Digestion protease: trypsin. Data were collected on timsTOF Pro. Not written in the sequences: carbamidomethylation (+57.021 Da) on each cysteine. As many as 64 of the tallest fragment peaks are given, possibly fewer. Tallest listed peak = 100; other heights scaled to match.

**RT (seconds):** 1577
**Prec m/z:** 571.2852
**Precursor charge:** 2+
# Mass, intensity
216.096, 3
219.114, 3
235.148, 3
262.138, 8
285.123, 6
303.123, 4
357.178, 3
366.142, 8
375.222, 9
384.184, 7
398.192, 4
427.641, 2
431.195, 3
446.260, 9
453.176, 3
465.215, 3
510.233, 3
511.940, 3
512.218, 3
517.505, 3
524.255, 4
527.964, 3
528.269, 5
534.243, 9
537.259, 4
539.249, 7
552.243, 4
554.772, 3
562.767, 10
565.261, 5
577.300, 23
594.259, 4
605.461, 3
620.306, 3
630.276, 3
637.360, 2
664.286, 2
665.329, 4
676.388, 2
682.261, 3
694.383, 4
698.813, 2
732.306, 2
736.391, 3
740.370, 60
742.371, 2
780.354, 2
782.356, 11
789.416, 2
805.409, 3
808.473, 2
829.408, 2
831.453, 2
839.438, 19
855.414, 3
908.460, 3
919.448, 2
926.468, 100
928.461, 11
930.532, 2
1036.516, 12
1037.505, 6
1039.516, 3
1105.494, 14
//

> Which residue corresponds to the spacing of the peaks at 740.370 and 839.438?
The two peaks differ by 99.068; this matches valine (V), residue mass 99.068.

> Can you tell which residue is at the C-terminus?
Lysine, written K.

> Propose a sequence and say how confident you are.
SQSVYMAIDK (near certain)

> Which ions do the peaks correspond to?
* 216.096 = b2
* 262.138 = y2
* 285.123 = b3-H2O
* 375.222 = y3
* 384.184 = b4-H2O
* 431.195 = internal MAID
* 446.260 = y4
* 465.215 = internal VYMA
* 562.767 = prec-NH3^2
* 565.261 = b5
* 577.300 = y5
* 740.370 = y6
* 839.438 = y7
* 908.460 = y8-H2O
* 926.468 = y8
* 1036.516 = y9-H2O
* 1037.505 = y9-NH3

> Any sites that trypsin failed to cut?
No.

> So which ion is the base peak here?
The ion observed at m/z 926.468 is y8. It represents the last 8 residues (SVYMAIDK), charge 1+.

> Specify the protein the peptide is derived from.
Uncharacterized conserved protein, DUF58 family, contains vWF domain (SAMN05444388_10635, A0A1M7C4R7), residues 237 to 246; the same sequence is also encoded elsewhere (other genes: 1).

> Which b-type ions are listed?
b2 and b5.